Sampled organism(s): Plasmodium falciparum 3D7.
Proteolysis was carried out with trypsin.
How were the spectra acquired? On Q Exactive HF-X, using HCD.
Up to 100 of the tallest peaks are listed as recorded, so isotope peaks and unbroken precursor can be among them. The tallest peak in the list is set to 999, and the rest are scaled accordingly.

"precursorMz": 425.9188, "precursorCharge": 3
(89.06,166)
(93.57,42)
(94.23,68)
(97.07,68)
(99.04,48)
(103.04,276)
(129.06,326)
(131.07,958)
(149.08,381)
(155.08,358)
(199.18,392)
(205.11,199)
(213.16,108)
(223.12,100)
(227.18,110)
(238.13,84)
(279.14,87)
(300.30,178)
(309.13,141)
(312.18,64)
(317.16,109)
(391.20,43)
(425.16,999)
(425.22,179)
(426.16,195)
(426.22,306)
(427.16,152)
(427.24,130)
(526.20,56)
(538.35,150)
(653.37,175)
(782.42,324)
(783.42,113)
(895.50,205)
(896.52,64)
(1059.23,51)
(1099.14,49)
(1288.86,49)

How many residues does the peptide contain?
The peptide is 11 residues long.

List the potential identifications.
LLGPIEDILHR
Posterior probability: 99%

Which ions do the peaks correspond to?
- a2, 199.18
- b2, 227.18
- y2, 312.18
- y4, 538.35
- y5, 653.37
- y6, 782.42
- y6 isotope, 783.42
- y7, 895.50